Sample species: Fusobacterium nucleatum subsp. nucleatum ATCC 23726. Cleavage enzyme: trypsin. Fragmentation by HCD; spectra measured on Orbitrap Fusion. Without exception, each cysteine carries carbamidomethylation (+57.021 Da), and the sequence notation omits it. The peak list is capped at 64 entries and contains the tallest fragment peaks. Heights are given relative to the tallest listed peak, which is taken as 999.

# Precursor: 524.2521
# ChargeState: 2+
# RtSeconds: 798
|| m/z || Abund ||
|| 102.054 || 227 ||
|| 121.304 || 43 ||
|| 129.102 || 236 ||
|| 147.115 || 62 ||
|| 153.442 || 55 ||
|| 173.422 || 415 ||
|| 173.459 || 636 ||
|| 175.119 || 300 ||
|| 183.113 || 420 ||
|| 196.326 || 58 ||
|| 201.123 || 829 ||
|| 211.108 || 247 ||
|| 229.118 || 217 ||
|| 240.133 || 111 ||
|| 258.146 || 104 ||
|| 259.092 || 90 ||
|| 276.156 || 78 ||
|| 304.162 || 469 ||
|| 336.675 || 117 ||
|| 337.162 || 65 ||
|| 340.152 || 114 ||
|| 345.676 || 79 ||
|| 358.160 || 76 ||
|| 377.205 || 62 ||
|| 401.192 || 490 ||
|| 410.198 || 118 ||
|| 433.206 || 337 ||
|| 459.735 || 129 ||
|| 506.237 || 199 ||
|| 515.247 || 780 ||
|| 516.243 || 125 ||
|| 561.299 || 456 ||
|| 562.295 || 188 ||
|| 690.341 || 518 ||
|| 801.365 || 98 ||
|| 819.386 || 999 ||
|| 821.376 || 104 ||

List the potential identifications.
- EVEEKEER (confidence 99%)

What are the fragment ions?
102.054: a1+
175.119: y1+
201.123: a2+
211.108: b2-H2O+
229.118: b2+
240.133: internal EK-H2O
258.146: internal EK
259.092: internal EE
304.162: y2+
336.675: y5-H2O++
337.162: y5-NH3++
340.152: b3-H2O+
345.676: y5++
358.160: b3+
401.192: y6-H2O++
410.198: y6++
433.206: y3+
459.735: y7++
515.247: precursor-H2O++
561.299: y4+
690.341: y5+
801.365: y6-H2O+
819.386: y6+

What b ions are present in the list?
b2 and b3.

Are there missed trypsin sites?
1 altogether: after K5.

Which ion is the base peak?
m/z 819.386 is labelled y6+, which refers to the last 6 residues (EEKEER), charge 1+.

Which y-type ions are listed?
y1, y2, y3, y4, y5, y6 and y7.